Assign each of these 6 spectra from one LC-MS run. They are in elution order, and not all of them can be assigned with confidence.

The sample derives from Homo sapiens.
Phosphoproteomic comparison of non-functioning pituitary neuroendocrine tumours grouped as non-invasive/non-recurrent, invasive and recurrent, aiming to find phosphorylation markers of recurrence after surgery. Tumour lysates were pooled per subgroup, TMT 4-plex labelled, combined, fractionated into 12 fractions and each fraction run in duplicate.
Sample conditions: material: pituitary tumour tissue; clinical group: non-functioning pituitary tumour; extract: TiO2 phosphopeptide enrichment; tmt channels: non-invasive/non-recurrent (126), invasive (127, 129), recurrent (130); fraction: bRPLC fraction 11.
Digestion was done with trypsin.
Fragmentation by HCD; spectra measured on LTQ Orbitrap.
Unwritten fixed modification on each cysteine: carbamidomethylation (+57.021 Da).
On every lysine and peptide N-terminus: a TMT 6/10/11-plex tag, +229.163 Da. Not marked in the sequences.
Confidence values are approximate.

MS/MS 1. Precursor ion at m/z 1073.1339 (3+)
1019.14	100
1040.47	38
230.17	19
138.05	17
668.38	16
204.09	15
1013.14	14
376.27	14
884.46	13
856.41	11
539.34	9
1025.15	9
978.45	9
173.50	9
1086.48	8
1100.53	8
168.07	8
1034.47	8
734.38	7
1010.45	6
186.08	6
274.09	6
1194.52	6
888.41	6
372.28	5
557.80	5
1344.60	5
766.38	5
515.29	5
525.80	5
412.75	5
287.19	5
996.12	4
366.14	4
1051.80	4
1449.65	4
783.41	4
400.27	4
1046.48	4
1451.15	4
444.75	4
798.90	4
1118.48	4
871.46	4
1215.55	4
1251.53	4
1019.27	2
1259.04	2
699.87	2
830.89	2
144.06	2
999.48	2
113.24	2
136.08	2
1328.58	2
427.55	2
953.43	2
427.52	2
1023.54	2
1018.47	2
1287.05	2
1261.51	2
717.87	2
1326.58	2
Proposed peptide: GLM(ox)AGGRPEGQYS(ph)EDEDTDTDEYK, 99%
Calculated mass: 3216.3848 Da; Matched intensity: 41%; Taxon: Homo sapiens; Neutral mass: 3216.380 Da
Assignments:
1019.14	100 = unassigned
1040.47	38 = prec-H3PO4 3+
230.17	19 = tag ion
138.05	17 = unassigned
668.38	16 = y3
204.09	15 = unassigned
1013.14	14 = unassigned
376.27	14 = y1
884.46	13 = y5
856.41	11 = unassigned
539.34	9 = y2
1025.15	9 = unassigned
978.45	9 = unassigned
173.50	9 = unassigned
1086.48	8 = unassigned
1100.53	8 = y7
168.07	8 = unassigned
1034.47	8 = unassigned
734.38	7 = unassigned
1010.45	6 = b17-H3PO4 2+
186.08	6 = unassigned
274.09	6 = unassigned
1194.52	6 = y18-H3PO4 2+
888.41	6 = b15-H3PO4 2+
372.28	5 = a2
557.80	5 = b9 2+
1344.60	5 = y9
766.38	5 = y4-NH3
515.29	5 = unassigned
525.80	5 = unassigned
412.75	5 = unassigned
287.19	5 = b1
996.12	4 = unassigned
366.14	4 = unassigned
1051.80	4 = prec-CH4SO 3+
1449.65	4 = unassigned
783.41	4 = y4
400.27	4 = b2
1046.48	4 = unassigned
1451.15	4 = unassigned
444.75	4 = b7 2+
798.90	4 = unassigned
1118.48	4 = b19-H3PO4 2+
871.46	4 = b7-NH3
1215.55	4 = y8
1251.53	4 = y20-H3PO4 2+
1019.27	2 = unassigned
1259.04	2 = unassigned
699.87	2 = unassigned
830.89	2 = b14-H3PO4 2+
144.06	2 = unassigned
999.48	2 = y6
113.24	2 = unassigned
136.08	2 = Imm-Y
1328.58	2 = unassigned
427.55	2 = unassigned
953.43	2 = unassigned
427.52	2 = unassigned
1023.54	2 = unassigned
1018.47	2 = unassigned
1287.05	2 = y21-H3PO4 2+
1261.51	2 = unassigned
717.87	2 = unassigned
1326.58	2 = y9-H2O

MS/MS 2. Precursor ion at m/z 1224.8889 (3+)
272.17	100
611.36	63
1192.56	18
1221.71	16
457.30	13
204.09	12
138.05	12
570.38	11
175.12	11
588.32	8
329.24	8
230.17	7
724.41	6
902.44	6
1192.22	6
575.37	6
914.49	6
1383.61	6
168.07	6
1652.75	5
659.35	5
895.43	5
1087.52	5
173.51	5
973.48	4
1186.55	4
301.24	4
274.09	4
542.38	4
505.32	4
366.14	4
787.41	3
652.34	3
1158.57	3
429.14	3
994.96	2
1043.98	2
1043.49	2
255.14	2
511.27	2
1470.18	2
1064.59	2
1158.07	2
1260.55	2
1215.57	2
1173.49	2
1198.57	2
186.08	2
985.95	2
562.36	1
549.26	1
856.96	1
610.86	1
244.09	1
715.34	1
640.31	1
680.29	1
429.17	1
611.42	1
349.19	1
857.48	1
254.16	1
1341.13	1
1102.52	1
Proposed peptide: VQIPVSRPDPEPVS(ph)DNEEDSYDEEIHDPR, 90%
Calculated mass: 3671.6467 Da; Matched intensity: 69%; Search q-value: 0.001; Taxon: Homo sapiens; Neutral mass: 3671.645 Da
Assignments:
272.17	100 = y2
611.36	63 = b9 2+
1192.56	18 = prec-H3PO4 3+ M+1
1221.71	16 = b9
457.30	13 = b2
204.09	12 = unassigned
138.05	12 = unassigned
570.38	11 = b3
175.12	11 = y1
588.32	8 = unassigned
329.24	8 = b1
230.17	7 = tag ion
724.41	6 = b11 2+
902.44	6 = unassigned
1192.22	6 = prec-H3PO4 3+
575.37	6 = unassigned
914.49	6 = b15-H3PO4 2+
1383.61	6 = unassigned
168.07	6 = unassigned
1652.75	5 = unassigned
659.35	5 = unassigned
895.43	5 = y7
1087.52	5 = unassigned
173.51	5 = unassigned
973.48	4 = unassigned
1186.55	4 = unassigned
301.24	4 = a1
274.09	4 = unassigned
542.38	4 = a3
505.32	4 = b7 2+
366.14	4 = unassigned
787.41	3 = unassigned
652.34	3 = internal PVSRPD
1158.57	3 = b19-H3PO4 2+ M+1
429.14	3 = unassigned
994.96	2 = unassigned
1043.98	2 = unassigned
1043.49	2 = unassigned
255.14	2 = y2-NH3
511.27	2 = unassigned
1470.18	2 = unassigned
1064.59	2 = unassigned
1158.07	2 = b19-H3PO4 2+
1260.55	2 = y10
1215.57	2 = unassigned
1173.49	2 = unassigned
1198.57	2 = unassigned
186.08	2 = unassigned
985.95	2 = unassigned
562.36	1 = unassigned
549.26	1 = unassigned
856.96	1 = unassigned
610.86	1 = unassigned
244.09	1 = internal NE
715.34	1 = unassigned
640.31	1 = unassigned
680.29	1 = unassigned
429.17	1 = unassigned
611.42	1 = unassigned
349.19	1 = unassigned
857.48	1 = unassigned
254.16	1 = y2-H2O
1341.13	1 = unassigned
1102.52	1 = unassigned

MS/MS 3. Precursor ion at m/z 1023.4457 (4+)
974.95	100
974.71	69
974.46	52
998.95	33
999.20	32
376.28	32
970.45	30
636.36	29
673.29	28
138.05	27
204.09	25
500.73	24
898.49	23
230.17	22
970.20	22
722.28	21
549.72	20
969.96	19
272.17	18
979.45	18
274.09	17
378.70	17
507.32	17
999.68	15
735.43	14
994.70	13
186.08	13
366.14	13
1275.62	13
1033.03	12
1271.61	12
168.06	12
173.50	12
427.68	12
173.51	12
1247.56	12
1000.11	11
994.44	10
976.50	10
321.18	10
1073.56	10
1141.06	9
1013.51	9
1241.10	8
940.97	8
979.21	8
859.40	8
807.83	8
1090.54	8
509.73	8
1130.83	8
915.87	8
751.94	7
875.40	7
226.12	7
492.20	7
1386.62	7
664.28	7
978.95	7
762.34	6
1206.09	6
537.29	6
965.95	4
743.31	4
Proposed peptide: GRES(ph)DEDTEDAS(ph)ETDLAKHDEEDYVEMK, 70%; or GRES(ph)DEDTEDASET(ph)DLAKHDEEDYVEMK, 25%
Taxon: Homo sapiens; Neutral mass: 4089.754 Da
Assignments, taking the likeliest candidate:
974.95	100 = unassigned
974.71	69 = unassigned
974.46	52 = unassigned
998.95	33 = prec-H3PO4 4+
999.20	32 = prec-H3PO4 4+ M+1
376.28	32 = y1
970.45	30 = unassigned
636.36	29 = y3
673.29	28 = b10-H3PO4 2+
138.05	27 = unassigned
204.09	25 = unassigned
500.73	24 = b7-H3PO4 2+
898.49	23 = y5
230.17	22 = tag ion
970.20	22 = unassigned
722.28	21 = b10 2+
549.72	20 = b7 2+
969.96	19 = unassigned
272.17	18 = unassigned
979.45	18 = unassigned
274.09	17 = unassigned
378.70	17 = b5-H3PO4 2+
507.32	17 = y2
999.68	15 = unassigned
735.43	14 = y4
994.70	13 = unassigned
186.08	13 = unassigned
366.14	13 = unassigned
1275.62	13 = y18-H3PO4 2+
1033.03	12 = y13 2+
1271.61	12 = y8
168.06	12 = unassigned
173.50	12 = unassigned
427.68	12 = b5 2+
173.51	12 = unassigned
1247.56	12 = unassigned
1000.11	11 = unassigned
994.44	10 = unassigned
976.50	10 = y12 2+
321.18	10 = b4-H3PO4 2+
1073.56	10 = unassigned
1141.06	9 = y15 2+
1013.51	9 = y6
1241.10	8 = unassigned
940.97	8 = y11 2+
979.21	8 = unassigned
859.40	8 = unassigned
807.83	8 = unassigned
1090.54	8 = y14 2+
509.73	8 = unassigned
1130.83	8 = unassigned
915.87	8 = unassigned
751.94	7 = unassigned
875.40	7 = unassigned
226.12	7 = unassigned
492.20	7 = b6 2+
1386.62	7 = y9
664.28	7 = unassigned
978.95	7 = unassigned
762.34	6 = y10 2+
1206.09	6 = unassigned
537.29	6 = unassigned
965.95	4 = unassigned
743.31	4 = unassigned

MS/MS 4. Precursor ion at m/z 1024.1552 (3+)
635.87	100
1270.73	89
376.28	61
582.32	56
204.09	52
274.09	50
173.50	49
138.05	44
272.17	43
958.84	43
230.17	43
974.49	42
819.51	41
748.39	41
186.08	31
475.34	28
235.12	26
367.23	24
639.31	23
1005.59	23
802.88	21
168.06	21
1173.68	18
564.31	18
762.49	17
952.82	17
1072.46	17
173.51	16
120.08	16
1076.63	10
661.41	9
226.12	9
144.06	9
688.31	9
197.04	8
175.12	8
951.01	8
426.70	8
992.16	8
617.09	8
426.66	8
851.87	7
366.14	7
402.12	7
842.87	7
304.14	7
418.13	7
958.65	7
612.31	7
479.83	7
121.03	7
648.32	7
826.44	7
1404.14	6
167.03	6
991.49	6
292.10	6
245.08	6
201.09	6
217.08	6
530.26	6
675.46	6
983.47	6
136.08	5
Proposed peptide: HSQPS(ph)PEPHS(ph)PTEPPAWGSSIVK, 95%
Calculated mass: 3069.4404 Da; Matched intensity: 53%; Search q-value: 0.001; Taxon: Homo sapiens; Neutral mass: 3069.444 Da
Assignments:
635.87	100 = y10 2+
1270.73	89 = y10
376.28	61 = y1
582.32	56 = b3
204.09	52 = unassigned
274.09	50 = unassigned
173.50	49 = unassigned
138.05	44 = unassigned
272.17	43 = unassigned
958.84	43 = unassigned
230.17	43 = tag ion
974.49	42 = b7-H3PO4
819.51	41 = y6
748.39	41 = b5-H3PO4
186.08	31 = unassigned
475.34	28 = y2
235.12	26 = internal PH
367.23	24 = b1
639.31	23 = unassigned
1005.59	23 = y7
802.88	21 = unassigned
168.06	21 = unassigned
1173.68	18 = y9
564.31	18 = b3-H2O
762.49	17 = y5
952.82	17 = unassigned
1072.46	17 = b7
173.51	16 = unassigned
120.08	16 = unassigned
1076.63	10 = y8
661.41	9 = unassigned
226.12	9 = internal QP
144.06	9 = unassigned
688.31	9 = b10-H3PO4 2+
197.04	8 = unassigned
175.12	8 = unassigned
951.01	8 = y16-H3PO4 2+
426.70	8 = unassigned
992.16	8 = unassigned
617.09	8 = unassigned
426.66	8 = unassigned
851.87	7 = b13-H3PO4 2+
366.14	7 = unassigned
402.12	7 = internal PHS(ph)
842.87	7 = unassigned
304.14	7 = unassigned
418.13	7 = unassigned
958.65	7 = unassigned
612.31	7 = unassigned
479.83	7 = unassigned
121.03	7 = unassigned
648.32	7 = unassigned
826.44	7 = unassigned
1404.14	6 = unassigned
167.03	6 = unassigned
991.49	6 = prec-H3PO4 3+
292.10	6 = unassigned
245.08	6 = unassigned
201.09	6 = unassigned
217.08	6 = unassigned
530.26	6 = unassigned
675.46	6 = y4
983.47	6 = unassigned
136.08	5 = unassigned

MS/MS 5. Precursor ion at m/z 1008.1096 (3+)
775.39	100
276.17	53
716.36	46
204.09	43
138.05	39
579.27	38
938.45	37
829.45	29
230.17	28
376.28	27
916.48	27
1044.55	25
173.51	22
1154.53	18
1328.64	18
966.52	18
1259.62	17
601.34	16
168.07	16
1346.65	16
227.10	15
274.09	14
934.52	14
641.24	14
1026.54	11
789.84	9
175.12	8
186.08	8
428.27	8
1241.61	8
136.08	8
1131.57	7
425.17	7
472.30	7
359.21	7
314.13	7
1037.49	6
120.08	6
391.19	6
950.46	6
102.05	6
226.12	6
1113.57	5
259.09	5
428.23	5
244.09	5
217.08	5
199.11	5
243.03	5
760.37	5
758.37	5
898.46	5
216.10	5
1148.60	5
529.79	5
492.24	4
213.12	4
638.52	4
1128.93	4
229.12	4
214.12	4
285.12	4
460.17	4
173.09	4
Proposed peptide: EIEDLSQSQSPES(ph)ETDYPVSTDTR, 90%; or EIEDLSQSQS(ph)PESETDYPVSTDTR, 5%
Calculated mass: 3021.3179 Da; Matched intensity: 64%; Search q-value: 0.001; Taxon: Homo sapiens; Neutral mass: 3021.307 Da
Assignments, taking the likeliest candidate:
775.39	100 = y7
276.17	53 = y2
716.36	46 = b4
204.09	43 = unassigned
138.05	39 = unassigned
579.27	38 = y5
938.45	37 = y8
829.45	29 = b5
230.17	28 = tag ion
376.28	27 = unassigned
916.48	27 = b6
1044.55	25 = b7
173.51	22 = unassigned
1154.53	18 = y10
1328.64	18 = b10-H2O
966.52	18 = unassigned
1259.62	17 = b9
601.34	16 = b3
168.07	16 = unassigned
1346.65	16 = unassigned
227.10	15 = internal PE
274.09	14 = unassigned
934.52	14 = unassigned
641.24	14 = unassigned
1026.54	11 = b7-H2O
789.84	9 = y14-H3PO4 2+
175.12	8 = y1
186.08	8 = unassigned
428.27	8 = unassigned
1241.61	8 = b9-H2O
136.08	8 = Imm-Y
1131.57	7 = b8
425.17	7 = unassigned
472.30	7 = b2
359.21	7 = b1
314.13	7 = internal SPE
1037.49	6 = unassigned
120.08	6 = unassigned
391.19	6 = y3
950.46	6 = unassigned
102.05	6 = Imm-E
226.12	6 = unassigned
1113.57	5 = b8-H2O
259.09	5 = unassigned
428.23	5 = unassigned
244.09	5 = unassigned
217.08	5 = internal TD
199.11	5 = internal PE-CO
243.03	5 = unassigned
760.37	5 = unassigned
758.37	5 = y7-NH3
898.46	5 = b6-H2O
216.10	5 = internal SQ
1148.60	5 = unassigned
529.79	5 = unassigned
492.24	4 = y4
213.12	4 = unassigned
638.52	4 = unassigned
1128.93	4 = unassigned
229.12	4 = internal DL
214.12	4 = unassigned
285.12	4 = unassigned
460.17	4 = unassigned
173.09	4 = unassigned

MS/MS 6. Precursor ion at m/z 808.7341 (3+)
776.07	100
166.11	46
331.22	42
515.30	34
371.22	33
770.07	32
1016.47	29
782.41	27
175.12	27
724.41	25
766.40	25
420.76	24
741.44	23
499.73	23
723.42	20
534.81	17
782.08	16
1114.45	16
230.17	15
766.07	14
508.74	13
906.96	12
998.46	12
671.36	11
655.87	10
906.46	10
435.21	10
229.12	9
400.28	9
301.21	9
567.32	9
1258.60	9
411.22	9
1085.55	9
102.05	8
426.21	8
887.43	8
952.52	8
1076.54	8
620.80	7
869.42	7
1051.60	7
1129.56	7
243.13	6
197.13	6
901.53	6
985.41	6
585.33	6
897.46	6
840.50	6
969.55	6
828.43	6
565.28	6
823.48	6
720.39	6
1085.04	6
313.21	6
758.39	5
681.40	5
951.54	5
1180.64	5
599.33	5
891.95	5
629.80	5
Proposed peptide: AVDSS(ph)SEEIEVEVPVVDRR, 50%; or AVDS(ph)SSEEIEVEVPVVDRR, 40%
Taxon: Homo sapiens; Neutral mass: 2423.180 Da
Assignments, taking the likeliest candidate:
776.07	100 = prec-H3PO4 3+
166.11	46 = y2 2+
331.22	42 = y2
515.30	34 = b3
371.22	33 = y6 2+
770.07	32 = unassigned
1016.47	29 = b8-H3PO4
782.41	27 = unassigned
175.12	27 = y1
724.41	25 = y6-NH3
766.40	25 = unassigned
420.76	24 = y7 2+
741.44	23 = y6
499.73	23 = unassigned
723.42	20 = y6-H2O
534.81	17 = y9 2+
782.08	16 = unassigned
1114.45	16 = b8
230.17	15 = tag ion
766.07	14 = unassigned
508.74	13 = unassigned
906.96	12 = y16-H3PO4 2+ M+1
998.46	12 = unassigned
671.36	11 = b5-H3PO4
655.87	10 = y11 2+
906.46	10 = y16-H3PO4 2+
435.21	10 = unassigned
229.12	9 = internal EV
400.28	9 = b2
301.21	9 = b1
567.32	9 = internal PVVDR
1258.60	9 = b10-H3PO4
411.22	9 = internal PVVD
1085.55	9 = unassigned
102.05	8 = Imm-E
426.21	8 = unassigned
887.43	8 = b7-H3PO4
952.52	8 = y8-NH3
1076.54	8 = b18-H3PO4 2+
620.80	7 = unassigned
869.42	7 = unassigned
1051.60	7 = y9-NH3
1129.56	7 = b9-H3PO4
243.13	6 = internal EI
197.13	6 = internal VP
901.53	6 = unassigned
985.41	6 = b7
585.33	6 = unassigned
897.46	6 = unassigned
840.50	6 = y7
969.55	6 = y8
828.43	6 = y14 2+
565.28	6 = unassigned
823.48	6 = y7-NH3
720.39	6 = y12 2+
1085.04	6 = unassigned
313.21	6 = y2-H2O
758.39	5 = b6-H3PO4
681.40	5 = unassigned
951.54	5 = y8-H2O
1180.64	5 = y10-NH3
599.33	5 = y10 2+
891.95	5 = unassigned
629.80	5 = unassigned